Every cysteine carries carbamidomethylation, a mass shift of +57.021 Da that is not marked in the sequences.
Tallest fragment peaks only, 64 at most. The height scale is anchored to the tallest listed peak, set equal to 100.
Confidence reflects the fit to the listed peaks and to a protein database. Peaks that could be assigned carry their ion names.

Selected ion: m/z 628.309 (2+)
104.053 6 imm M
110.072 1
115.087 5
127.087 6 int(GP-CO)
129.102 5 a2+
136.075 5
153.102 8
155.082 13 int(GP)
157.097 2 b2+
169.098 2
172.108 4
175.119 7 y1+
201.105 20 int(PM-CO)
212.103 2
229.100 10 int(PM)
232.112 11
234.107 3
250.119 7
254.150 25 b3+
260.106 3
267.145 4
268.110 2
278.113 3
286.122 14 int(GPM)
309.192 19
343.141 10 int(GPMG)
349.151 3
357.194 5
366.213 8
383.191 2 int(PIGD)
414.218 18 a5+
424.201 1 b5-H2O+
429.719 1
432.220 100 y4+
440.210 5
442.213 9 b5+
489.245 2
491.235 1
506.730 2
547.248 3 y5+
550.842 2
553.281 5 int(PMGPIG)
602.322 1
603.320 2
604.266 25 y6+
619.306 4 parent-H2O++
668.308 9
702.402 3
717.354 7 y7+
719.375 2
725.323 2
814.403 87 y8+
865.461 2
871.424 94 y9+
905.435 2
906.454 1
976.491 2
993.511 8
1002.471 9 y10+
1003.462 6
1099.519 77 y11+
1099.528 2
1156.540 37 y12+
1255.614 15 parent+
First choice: VGPMGPIGDP(ox)GSR - 70%

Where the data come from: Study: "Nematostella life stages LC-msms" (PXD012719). The sample was prepared from Nematostella vectensis. Cleaved with trypsin. Instrument of acquisition: Q Exactive. The peak lists were processed by MaxQuant, which moves fragments of known charge to their 1+ m/z.